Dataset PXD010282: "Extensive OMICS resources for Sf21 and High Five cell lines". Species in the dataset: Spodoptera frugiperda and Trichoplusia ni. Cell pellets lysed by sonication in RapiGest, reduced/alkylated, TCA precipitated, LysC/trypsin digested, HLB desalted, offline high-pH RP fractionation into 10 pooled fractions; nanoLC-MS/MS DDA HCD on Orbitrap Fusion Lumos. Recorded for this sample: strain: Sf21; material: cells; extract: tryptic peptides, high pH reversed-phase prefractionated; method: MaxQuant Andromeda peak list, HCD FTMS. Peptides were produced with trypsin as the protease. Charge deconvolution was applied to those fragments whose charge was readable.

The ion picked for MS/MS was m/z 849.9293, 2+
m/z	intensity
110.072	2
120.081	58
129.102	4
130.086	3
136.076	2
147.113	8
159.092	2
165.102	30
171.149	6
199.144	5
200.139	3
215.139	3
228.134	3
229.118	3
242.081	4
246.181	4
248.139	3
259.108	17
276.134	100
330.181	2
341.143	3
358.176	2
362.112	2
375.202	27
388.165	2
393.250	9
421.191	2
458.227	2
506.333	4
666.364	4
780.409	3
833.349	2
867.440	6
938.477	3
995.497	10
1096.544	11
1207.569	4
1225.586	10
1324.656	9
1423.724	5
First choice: FQVVETGASNC(+57.02)IFVK
ID confidence: confident, 99%
Could also be: none in contention
Elemental formula: C76H119N19O23S
Calculated mass: 1697.8447 Da
Error: -0.4 ppm
Backbone bonds with an ion: 13 of 14
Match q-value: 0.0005
Stretches of unproven order: F1-Q2
Fragment assignments: immonium F 120.08, y1-18 129.10, y1-17 130.09, y1 147.11, internal-VV-28 171.15, internal-VV 199.14, internal-QV-28 200.14, internal-QV 228.13, internal-VE 229.12, y2 246.18, a2 248.14, b2-17 259.11, b2 276.13, b3-17 358.18, internal-SNC(+57.02) 362.11, b3 375.20, internal-NC(+57.02)I 388.17, y3 393.25, internal-C(+57.02)IF 421.19, y4 506.33, y5 666.36, y6 780.41, y7 867.44, y8 938.48, y9 995.50, y10 1096.54, y11-18 1207.57, y11 1225.59, y12 1324.66, y13 1423.72